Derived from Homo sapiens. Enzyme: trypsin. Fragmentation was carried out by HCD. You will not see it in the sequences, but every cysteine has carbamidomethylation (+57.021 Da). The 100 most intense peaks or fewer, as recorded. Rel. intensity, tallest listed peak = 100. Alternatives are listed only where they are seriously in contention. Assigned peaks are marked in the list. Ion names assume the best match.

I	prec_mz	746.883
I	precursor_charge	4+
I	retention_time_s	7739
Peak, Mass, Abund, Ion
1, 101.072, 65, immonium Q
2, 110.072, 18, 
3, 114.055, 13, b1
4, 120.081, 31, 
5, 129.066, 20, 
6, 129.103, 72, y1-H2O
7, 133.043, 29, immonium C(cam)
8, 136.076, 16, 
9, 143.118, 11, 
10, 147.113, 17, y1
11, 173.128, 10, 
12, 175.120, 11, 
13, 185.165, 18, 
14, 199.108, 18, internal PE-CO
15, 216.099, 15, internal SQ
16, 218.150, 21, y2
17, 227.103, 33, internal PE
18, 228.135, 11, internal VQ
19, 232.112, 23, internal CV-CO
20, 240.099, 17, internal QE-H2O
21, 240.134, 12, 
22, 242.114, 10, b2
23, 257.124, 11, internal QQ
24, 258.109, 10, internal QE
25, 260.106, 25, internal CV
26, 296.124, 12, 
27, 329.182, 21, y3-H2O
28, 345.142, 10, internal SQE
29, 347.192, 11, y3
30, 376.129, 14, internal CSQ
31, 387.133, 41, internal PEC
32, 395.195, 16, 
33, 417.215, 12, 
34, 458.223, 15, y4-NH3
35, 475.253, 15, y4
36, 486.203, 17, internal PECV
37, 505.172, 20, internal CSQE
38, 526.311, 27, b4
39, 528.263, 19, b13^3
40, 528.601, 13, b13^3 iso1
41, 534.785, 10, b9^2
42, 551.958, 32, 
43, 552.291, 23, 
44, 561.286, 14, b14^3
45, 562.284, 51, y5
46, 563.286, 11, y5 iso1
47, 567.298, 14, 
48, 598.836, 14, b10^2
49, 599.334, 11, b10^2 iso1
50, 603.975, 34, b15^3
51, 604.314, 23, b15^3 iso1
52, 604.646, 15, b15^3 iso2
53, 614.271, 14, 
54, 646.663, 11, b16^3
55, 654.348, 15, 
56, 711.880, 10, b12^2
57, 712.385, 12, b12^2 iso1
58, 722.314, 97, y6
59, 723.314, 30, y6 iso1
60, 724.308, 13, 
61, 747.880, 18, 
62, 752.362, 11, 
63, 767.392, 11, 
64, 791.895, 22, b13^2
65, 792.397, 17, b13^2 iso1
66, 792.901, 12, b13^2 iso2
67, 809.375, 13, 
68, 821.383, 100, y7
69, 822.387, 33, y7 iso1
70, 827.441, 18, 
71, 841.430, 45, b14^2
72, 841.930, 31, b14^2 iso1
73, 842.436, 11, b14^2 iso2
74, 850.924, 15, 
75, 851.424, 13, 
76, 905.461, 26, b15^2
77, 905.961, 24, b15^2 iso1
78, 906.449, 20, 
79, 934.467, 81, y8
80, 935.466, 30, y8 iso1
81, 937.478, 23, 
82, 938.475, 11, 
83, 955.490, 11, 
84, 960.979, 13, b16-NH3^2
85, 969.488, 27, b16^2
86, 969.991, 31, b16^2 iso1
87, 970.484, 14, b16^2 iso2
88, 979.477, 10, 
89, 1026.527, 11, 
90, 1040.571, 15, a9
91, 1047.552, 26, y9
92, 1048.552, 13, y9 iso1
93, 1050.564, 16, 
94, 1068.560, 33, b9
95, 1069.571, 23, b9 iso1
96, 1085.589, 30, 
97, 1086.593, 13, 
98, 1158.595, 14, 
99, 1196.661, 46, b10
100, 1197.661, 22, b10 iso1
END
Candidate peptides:
1. [+42.0106]-AQKRPACTLKPECVQQLLVCSQEAK - confident
Mods: acetylation on the N-terminus
Formula: C125H214N38O40S3
Calculated mass: 2983.5042 Da
Share of listed intensity explained: 75%
Backbone bonds with an ion: 18 of 24
From protein: Cytidine deaminase (CDA, P32320)
Position in protein: 2-26
Species: Homo sapiens
Order taken from the database: K3-R4, P5-L9, P11-E12